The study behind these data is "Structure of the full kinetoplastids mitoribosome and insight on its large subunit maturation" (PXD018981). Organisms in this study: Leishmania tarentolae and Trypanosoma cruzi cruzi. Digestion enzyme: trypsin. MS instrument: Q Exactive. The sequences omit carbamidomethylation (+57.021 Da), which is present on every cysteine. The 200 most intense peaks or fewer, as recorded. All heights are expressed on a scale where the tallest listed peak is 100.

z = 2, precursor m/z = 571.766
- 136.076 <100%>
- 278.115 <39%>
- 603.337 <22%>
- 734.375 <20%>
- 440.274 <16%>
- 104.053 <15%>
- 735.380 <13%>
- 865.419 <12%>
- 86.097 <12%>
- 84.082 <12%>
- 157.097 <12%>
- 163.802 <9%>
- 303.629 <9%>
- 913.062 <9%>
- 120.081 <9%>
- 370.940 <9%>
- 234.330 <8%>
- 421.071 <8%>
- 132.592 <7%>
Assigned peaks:
ion	m/z
imm(K-NH3)	84.082
imm(M)	104.053
imm(Y)	136.076
b3+	278.115
y3+	440.274
y4+	603.337
y5+	734.375
y5+ M+1	735.380
y6+	865.419
Match: GGYMMYHRK
Estimated probability: 99%
Chemical formula: C50H75N15O12S2
Share of listed intensity explained: 73%
Cleavages seen: 4 of 8
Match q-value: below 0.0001
Measured neutral mass: 1141.517 Da
Residues whose order the peaks leave open: G1-Y3, H7-K9